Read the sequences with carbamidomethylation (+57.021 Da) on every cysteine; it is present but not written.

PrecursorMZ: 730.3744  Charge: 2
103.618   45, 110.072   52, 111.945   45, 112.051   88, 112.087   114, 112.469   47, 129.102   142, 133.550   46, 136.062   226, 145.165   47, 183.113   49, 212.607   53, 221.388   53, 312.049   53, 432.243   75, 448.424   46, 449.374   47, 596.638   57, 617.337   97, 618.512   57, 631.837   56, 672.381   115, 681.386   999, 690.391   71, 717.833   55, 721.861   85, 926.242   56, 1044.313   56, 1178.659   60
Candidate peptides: none found

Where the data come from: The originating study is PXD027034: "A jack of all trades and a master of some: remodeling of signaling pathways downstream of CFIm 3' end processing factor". The origin of the sample is Homo sapiens. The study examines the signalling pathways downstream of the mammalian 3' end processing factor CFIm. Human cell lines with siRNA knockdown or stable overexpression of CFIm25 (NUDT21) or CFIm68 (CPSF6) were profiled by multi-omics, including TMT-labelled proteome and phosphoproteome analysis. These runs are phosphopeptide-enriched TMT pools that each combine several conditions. Recorded for this sample: material: cultured cells (cell line). Run on Q Exactive HF.